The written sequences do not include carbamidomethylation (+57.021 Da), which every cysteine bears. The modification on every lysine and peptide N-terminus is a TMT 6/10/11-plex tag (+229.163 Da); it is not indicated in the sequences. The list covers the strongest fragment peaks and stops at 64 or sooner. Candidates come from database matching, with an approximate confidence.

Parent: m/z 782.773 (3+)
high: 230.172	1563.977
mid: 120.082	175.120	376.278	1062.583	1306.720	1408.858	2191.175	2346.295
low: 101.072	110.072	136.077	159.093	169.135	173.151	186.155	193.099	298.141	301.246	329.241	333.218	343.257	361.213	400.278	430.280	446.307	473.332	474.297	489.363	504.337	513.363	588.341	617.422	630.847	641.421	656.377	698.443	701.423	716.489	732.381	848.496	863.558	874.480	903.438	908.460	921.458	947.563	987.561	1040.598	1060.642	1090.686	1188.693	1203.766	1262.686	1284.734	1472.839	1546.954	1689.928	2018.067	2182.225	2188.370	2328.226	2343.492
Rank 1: VALQGNIDPTVLFAPEAAIR, carrying a sodium ion in place of a proton (+21.982 Da) at an undetermined site
Posterior probability: 0.90
From protein: Uroporphyrinogen decarboxylase (hemE, Q0K5N1); Location: 289-308
Peak annotations: 175.120 [y1 +R], 430.280 [y4 +AAI], 656.377 [y6 +PE], 874.480 [y8 +FA], 987.561 [y9 +L], 1284.734 [y12 +PTV], 2018.067 [y19], 329.241 [b1 +V], 400.278 [b2 +A], 513.363 [b3 +L], 641.421 [b4 +Q], 698.443 [b5 +G], 1062.583 [b8 +NID(na)], 1472.839 [b12], 301.246 [a1], 101.072 [imm(Q)], 120.082 [imm(F)], 230.172 [cleaved tag]

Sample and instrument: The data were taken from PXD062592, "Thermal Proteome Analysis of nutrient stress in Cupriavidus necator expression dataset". This one is from Cupriavidus necator H16. Recorded for this sample: strain: H16; material: cells. Digestion was done with trypsin. These spectra were measured on Q Exactive. Where isotope peaks gave a fragment's charge, it was converted to its singly charged m/z.